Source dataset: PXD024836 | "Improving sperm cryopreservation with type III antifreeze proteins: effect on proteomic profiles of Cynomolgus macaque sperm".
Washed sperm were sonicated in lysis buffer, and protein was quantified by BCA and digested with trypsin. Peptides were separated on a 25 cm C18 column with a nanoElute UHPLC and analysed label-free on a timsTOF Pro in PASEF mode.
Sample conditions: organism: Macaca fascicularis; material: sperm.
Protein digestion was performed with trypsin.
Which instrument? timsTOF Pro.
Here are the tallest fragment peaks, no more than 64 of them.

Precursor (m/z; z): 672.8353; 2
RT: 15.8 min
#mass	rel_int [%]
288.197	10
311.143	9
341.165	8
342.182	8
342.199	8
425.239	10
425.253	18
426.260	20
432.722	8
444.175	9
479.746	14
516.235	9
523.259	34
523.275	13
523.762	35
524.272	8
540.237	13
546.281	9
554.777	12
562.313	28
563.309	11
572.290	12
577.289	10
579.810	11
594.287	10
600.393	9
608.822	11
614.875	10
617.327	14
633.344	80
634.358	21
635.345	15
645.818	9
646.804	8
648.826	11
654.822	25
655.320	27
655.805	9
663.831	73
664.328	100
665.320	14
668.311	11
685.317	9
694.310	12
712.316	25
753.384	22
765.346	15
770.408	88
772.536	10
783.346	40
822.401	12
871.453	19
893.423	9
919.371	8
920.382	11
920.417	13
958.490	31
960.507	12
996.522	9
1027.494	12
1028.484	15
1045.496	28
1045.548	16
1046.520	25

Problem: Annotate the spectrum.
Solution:
ion	m/z
y2	288.197
y3	425.253
y4	562.313
y5	633.344
y6	770.408
y7	871.453
y8	958.490
y8^2+	479.746
y9	1045.548
y9^2+	523.275
y10^2+	579.810
b7	712.316
b8	783.346
b9	920.417
y6-NH3	753.384
y9-H2O	1027.494
y9-NH3	1028.484
b7-H2O	694.310
b8-H2O	765.346
p-H2O^2+	663.831
p-NH3^2+	664.328

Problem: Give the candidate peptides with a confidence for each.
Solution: EGISSTHAHHLR
Confidence in the match: high

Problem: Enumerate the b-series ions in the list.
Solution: b7, b8 and b9.

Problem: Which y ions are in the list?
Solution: y2, y3, y4, y5, y6, y7, y8, y9 and y10.

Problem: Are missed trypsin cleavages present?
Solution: The peptide contains none.